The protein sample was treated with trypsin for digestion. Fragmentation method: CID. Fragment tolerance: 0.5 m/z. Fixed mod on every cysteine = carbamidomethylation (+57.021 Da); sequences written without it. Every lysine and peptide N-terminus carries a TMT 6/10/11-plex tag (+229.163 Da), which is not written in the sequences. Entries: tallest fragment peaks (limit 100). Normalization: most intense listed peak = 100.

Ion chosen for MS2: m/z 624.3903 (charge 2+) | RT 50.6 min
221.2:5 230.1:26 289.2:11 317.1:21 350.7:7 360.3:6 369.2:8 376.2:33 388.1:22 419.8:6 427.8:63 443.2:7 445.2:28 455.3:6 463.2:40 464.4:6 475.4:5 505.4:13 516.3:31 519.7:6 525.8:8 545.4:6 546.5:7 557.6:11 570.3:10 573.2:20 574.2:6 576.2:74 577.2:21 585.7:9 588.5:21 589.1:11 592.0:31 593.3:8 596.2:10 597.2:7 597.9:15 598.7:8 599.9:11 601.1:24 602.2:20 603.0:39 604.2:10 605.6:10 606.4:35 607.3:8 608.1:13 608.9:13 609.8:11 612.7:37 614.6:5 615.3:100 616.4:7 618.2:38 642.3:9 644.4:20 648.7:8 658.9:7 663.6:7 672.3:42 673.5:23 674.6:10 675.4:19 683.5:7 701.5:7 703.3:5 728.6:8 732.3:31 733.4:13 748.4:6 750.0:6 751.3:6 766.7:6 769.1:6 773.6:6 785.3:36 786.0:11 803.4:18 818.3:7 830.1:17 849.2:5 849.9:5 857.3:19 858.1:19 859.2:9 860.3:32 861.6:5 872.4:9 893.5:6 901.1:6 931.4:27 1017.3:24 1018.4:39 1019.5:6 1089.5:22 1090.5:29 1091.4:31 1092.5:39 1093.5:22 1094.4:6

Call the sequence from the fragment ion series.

The precursor, m/z 624.3903 with charge state 2+, has neutral mass 1246.766 Da.

The y-ion series, read from the C-terminus, with a start of 19.018 (water plus a proton):
y1 376.2: +357.2 = K(+229.16)
y2 463.2: +87.0 = S
y3 576.2: +113.0 = L/I
y4 675.4: +99.2 = V
y5 732.3: +56.9 = G
y6 803.4: +71.1 = A
y7 860.3: +56.9 = G
y8 931.4: +71.1 = A
Step from the last y ion to MH+: 316.4 = S with the terminal +229.16

The b ions, taken from the N-terminus, build up from a proton (1.007):
b1 317.1: +316.1 = S with the terminal +229.16
b2 388.1: +71.0 = A
b ion 516.3: +128.2 = tentatively Q, or A + G, order unknown
b ion 573.2: +56.9 = G
b ion 672.3: +99.1 = V
b ion 785.3: +113.0 = L/I
b ion 872.4: +87.1 = S
Last b -> MH+ - H2O (whole peptide): 357.4 = K(+229.16)

We match the spectrum to SAGAGVISK, calculated mass 1246.765 Da. Telling L from I takes more than these masses.

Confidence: 99%
Labelled peaks: 615.3 is precursor-H2O++, 576.2 is y3+, 672.3 is b6+, 463.2 is y2+, 785.3 is b7+, 376.2 is y1+, 860.3 is y7+, 732.3 is y5+, 516.3 is b4+, 445.2 is b3+ or y2-H2O+, 931.4 is y8+, 673.5 is b6+ isotope, 388.1 is b2+, 317.1 is b1+, 577.2 is y3+ isotope, 573.2 is b5+, 675.4 is y4+, 803.4 is y6+, 733.4 is y5+ isotope, 872.4 is b8+, 360.3 is a2+, 574.2 is b5+ isotope